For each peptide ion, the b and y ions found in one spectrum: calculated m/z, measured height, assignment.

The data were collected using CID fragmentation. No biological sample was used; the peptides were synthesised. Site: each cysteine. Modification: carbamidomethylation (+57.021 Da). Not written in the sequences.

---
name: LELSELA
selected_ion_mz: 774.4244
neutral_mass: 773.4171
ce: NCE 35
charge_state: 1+
peak_list:
  - [685.377, 100, "b6"]
  - [572.293, 44, "b5"]
  - [443.250, 11, "b4"]
  - [532.298, 10, "y5"]
  - [356.218, 8, "b3"]
  - [661.340, 4, "y6"]
  - [243.134, 3, "b2"]
  - [419.214, 3, "y4"]
  - [332.182, 2, "y3"]

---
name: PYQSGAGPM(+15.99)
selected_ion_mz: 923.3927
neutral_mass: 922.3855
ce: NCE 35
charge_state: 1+
peak_list:
  - [604.273, 100, "b6"]
  - [661.294, 66, "b7"]
  - [535.218, 62, "y6"]
  - [389.182, 59, "b3"]
  - [448.186, 32, "y5"]
  - [663.277, 29, "y7"]
  - [476.214, 25, "b4"]
  - [320.127, 23, "y3"]
  - [758.347, 22, "b8"]
  - [533.235, 19, "b5"]
  - [391.165, 13, "y4"]
  - [263.106, 11, "y2"]
  - [826.340, 6, "y8"]
  - [261.123, 2, "b2"]

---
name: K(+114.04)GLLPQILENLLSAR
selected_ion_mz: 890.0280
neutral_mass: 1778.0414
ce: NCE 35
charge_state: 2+
peak_list:
  - [1253.721, 100, "y11"]
  - [526.335, 50, "b4"]
  - [1366.805, 13, "y12"]
  - [864.530, 12, "b7"]
  - [915.526, 12, "y8"]
  - [623.388, 11, "b5"]
  - [413.251, 9, "b3"]
  - [802.442, 9, "y7"]
  - [673.399, 7, "y6"]
  - [1333.784, 6, "b11"]
  - [1446.868, 6, "b12"]
  - [1536.911, 6, "y14"]
  - [446.272, 5, "y4"]
  - [610.854, 5, "b10 2+"]
  - [740.448, 5, "y13 2+"]
  - [751.446, 5, "b6"]
  - [977.614, 5, "b8"]
  - [333.188, 4, "y3"]
  - [559.356, 4, "y5"]
  - [300.167, 3, "b2"]
  - [627.364, 3, "y11 2+"]
  - [723.938, 3, "b12 2+"]
  - [767.454, 3, "b13 2+"]
  - [768.959, 3, "y14 2+"]
  - [802.972, 3, "b14 2+"]
  - [1028.610, 3, "y9"]
  - [1106.657, 3, "b9"]
  - [1479.889, 3, "y13"]
  - [683.906, 2, "y12 2+"]
  - [1220.700, 2, "b10"]
  - [1604.937, 2, "b14"]
  - [553.832, 1, "b9 2+"]
  - [1156.668, 1, "y10"]
  - [1533.900, 1, "b13"]

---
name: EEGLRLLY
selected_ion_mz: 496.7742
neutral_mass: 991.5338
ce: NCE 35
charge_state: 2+
peak_list:
  - [182.081, 100, "y1"]
  - [811.467, 38, "b7"]
  - [406.237, 37, "b7 2+"]
  - [295.165, 19, "y2"]
  - [734.456, 19, "y6"]
  - [564.350, 17, "y4"]
  - [408.249, 8, "y3"]
  - [259.092, 6, "b2"]
  - [367.732, 6, "y6 2+"]
  - [698.383, 6, "b6"]
  - [316.114, 4, "b3"]
  - [429.198, 4, "b4"]
  - [585.299, 4, "b5"]
  - [349.695, 2, "b6 2+"]